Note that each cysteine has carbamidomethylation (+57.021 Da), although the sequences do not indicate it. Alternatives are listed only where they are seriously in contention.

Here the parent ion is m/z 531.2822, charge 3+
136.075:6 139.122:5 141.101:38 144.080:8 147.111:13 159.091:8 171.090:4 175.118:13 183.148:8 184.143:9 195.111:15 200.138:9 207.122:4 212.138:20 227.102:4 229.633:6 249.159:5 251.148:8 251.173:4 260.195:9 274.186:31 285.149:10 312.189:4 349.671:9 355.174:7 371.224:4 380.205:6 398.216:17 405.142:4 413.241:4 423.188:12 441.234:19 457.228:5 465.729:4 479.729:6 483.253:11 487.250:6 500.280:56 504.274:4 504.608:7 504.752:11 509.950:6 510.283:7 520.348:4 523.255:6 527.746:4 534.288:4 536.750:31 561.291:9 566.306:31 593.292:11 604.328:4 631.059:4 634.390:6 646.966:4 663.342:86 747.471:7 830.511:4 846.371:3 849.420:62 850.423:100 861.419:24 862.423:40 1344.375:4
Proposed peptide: RFHQEM(ox)LNLFLK
Certainty: 99%
Runners-up: none
PTMs: oxidation on M6; Precursor error: -5.8 ppm; Bonds covered: 9 of 11; Measured neutral mass: 1590.825 Da
Ion assignments: 147.111: y1, 260.195: y2, 520.348: y4, 634.390: y5, 747.471: y6, 441.234: b3, 285.149: b4++, 349.671: b5++, 423.188: b6++, 479.729: b7++, 536.750: b8++, 593.292: b9++, 830.511: y7-CH4SO, 144.080: b2-NH3++, 527.746: b8-H2O++, 413.241: a3, 509.950: p-CH4SO+++, 510.283: p-CH4SO+++ isotope

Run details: Protease for the digest: trypsin. Spectra were recorded on Orbitrap Fusion Lumos using HCD fragmentation.